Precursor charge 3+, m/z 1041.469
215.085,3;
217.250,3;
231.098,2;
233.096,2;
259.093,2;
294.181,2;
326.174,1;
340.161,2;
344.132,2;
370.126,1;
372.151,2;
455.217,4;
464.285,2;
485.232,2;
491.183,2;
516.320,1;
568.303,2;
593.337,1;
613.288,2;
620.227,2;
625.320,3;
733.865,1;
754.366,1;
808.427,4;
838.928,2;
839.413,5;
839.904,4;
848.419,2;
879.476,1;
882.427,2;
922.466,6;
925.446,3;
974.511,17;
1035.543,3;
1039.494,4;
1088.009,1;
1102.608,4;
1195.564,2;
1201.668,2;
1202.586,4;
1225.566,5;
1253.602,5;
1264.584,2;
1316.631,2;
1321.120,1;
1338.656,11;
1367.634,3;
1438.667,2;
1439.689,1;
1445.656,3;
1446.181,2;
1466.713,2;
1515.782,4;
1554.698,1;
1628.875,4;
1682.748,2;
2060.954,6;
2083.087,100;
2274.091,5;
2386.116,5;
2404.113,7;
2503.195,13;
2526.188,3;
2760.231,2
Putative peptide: MTEEEVETLLAGHEDAN(+0.98)GC(+57.02)INYEELVR, 0.65; alternatively something else, 0.35
What each peak is: 516.320 -> y4, 808.427 -> y6, 922.466 -> y7, 1035.543 -> y8, 1195.564 -> y9, 1367.634 -> y11, 1438.667 -> y12, 1682.748 -> y14, 2060.954 -> y18, 2404.113 -> y21, 1202.586 -> y21 2+, 2503.195 -> y22, 1316.631 -> y23 2+, 1445.656 -> y25 2+, 233.096 -> b2, 491.183 -> b4, 620.227 -> b5, 2386.116 -> y21-H2O, 215.085 -> b2-H2O, 344.132 -> b3-H2O

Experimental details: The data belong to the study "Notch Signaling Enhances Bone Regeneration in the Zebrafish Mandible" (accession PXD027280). Origin (species): Danio rerio. Recorded for this sample: material: regenerating mandible tissue. Proteolysis was carried out with trypsin. Mass spectrometer used: Q Exactive HF. The software merged each recognised isotope cluster into one peak at charge 1.